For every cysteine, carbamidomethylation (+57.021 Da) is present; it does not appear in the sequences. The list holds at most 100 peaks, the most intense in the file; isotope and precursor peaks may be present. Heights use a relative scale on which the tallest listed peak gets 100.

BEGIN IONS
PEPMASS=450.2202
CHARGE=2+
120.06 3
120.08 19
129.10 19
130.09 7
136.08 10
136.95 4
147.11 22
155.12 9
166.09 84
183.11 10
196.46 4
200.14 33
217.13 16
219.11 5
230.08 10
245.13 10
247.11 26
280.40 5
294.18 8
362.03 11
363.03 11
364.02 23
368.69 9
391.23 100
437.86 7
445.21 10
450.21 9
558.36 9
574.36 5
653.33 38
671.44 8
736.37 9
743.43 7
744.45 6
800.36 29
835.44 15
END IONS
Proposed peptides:
1) VM(+15.99)FDPFK | 99%
Formula: C43H62N8O11S; Calculated monoisotopic mass: 898.4259 Da; Precursor mass error: -0.0 ppm; Matched intensity: 52%; Cleavages seen: 5 of 6; From protein: Transcription initiation factor TFIID subunit 5 (LOC113506436, A0A7E5WY38); Residues: 402-408; Precursor neutral mass: 898.426 Da
Assignments: y1 (147.11), y2 (294.18), y3 (391.23), y5 (653.33), y6 (800.36), b2 (247.11), y1-H2O (129.10), y1-NH3 (130.09), y6-CH4SO (736.37), b2-CH4SO (183.11), a2 (219.11), int. PF-CO (217.13), int. PF (245.13), imm(F) (120.08)

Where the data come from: The study's record names Spodoptera frugiperda and Trichoplusia ni. Sample conditions: strain: High Five; material: cells; extract: tryptic peptides, high pH reversed-phase prefractionated; method: MaxQuant Andromeda peak list, HCD FTMS. Proteins were digested with trypsin. Peaks come from MaxQuant's processed lists, in which most multiply charged fragments are given as 1+.